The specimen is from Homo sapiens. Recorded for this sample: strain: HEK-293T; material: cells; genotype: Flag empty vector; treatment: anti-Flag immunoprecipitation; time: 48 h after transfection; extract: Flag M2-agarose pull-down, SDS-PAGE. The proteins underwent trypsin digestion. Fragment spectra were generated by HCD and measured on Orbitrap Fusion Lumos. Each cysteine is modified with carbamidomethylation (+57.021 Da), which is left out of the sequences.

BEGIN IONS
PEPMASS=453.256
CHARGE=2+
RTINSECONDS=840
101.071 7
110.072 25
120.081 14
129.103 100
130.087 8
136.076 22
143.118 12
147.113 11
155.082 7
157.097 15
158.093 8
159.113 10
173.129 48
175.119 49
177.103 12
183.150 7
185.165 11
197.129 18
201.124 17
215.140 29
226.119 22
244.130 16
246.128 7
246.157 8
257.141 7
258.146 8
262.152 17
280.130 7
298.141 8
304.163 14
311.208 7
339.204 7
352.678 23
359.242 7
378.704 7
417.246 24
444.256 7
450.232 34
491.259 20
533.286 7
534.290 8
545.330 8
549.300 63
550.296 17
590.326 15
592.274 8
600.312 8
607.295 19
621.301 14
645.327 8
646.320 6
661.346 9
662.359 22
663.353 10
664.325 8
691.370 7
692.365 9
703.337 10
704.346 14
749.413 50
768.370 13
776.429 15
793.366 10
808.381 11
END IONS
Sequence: GVSIVSSTR
Confidence in the match: almost certain
Modifications: none; Theoretical neutral mass: 904.4978 Da; Intensity explained: 36%; Cleavages seen: 5 of 8; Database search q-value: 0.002; From protein: Neuralized-like protein 4 (NEURL4, Q96JN8); Position in protein: 1080-1088; Species: Homo sapiens; Neutral mass: 904.497 Da
Fragment annotation:
ion	m/z
a2	129.103
y5	549.300
y7	749.413
y1	175.119
y4	450.232
b3-H2O	226.119
b3	244.130
b2	157.097
y1-NH3	158.093
b4-H2O	339.204
precursor-H2O 2+	444.256